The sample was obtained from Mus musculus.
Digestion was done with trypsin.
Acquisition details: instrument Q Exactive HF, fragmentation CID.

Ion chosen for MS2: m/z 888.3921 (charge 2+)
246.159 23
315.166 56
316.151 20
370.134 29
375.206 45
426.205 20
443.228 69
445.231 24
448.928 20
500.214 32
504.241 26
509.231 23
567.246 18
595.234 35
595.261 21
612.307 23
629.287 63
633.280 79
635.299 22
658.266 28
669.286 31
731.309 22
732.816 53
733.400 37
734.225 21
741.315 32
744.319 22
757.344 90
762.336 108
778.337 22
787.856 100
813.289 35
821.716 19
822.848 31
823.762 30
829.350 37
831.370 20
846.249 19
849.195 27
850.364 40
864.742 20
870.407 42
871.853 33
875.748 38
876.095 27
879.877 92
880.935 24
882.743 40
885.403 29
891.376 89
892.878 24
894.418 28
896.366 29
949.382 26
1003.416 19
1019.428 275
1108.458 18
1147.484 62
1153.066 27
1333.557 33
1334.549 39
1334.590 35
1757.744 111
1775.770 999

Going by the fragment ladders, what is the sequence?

Neutral precursor mass: 1774.770 Da, from m/z 888.3921 at charge 2+.

Stepping through the y ions from the C-terminus, beginning from water plus a proton (19.018):
y2 246.159: +227.141 = perhaps A + R, or L/I + N, or Q + V (order unknown)
y3 375.206: +129.047 = E
y4 504.241: +129.035 = E
y5 633.280: +129.039 = E
y6 762.336: +129.056 = E
y7 891.376: +129.040 = E
y8 1019.428: +128.052 = Q
y9 1147.484: +128.056 = Q
y10 1333.557: +186.073 = E(+57.02)
Subtracting the last y ion from MH+: 442.22 = an unresolved gap

b ladder as read from the N-terminus, with a proton (1.007) as the base:
b? 315.166: +314.159 = perhaps K + W (order unknown)
b? 443.228: +128.062 = Q
b? 629.287: +186.059 = E(+57.02)
b? 757.344: +128.057 = Q
b? 885.403: +128.059 = Q

That gives [gap 314.159]QE[Carbamidomethyl]QQEEEEE[gap 227.141]; these steps do not settle the rest.

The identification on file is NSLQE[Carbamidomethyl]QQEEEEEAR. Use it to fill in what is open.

NSL accounts for the 314.159 gap (calc. 314.159).
AR accounts for the 227.141 gap (calc. 227.138).
Whole peptide: calculated 1774.761 Da, measured 1774.770.

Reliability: 90%
Fragment ions:
ion	m/z
y2+	246.159
y3+	375.206
y4+	504.241
y5+	633.280
y6+	762.336
y7+	891.376
y8+	1019.428
y9+	1147.484
y10+	1333.557
y11++	731.309
y12++	787.856
y13++	831.370
b3+	315.166
b4+	443.228
b5+	629.287
b6+	757.344
b7+	885.403
y6-H2O+	744.319
y10-H2O++	658.266
y13-NH3++	822.848
b4-NH3+	426.205
precursor-NH3++	879.877
precursor+	1775.770
y10+ isotope	1334.549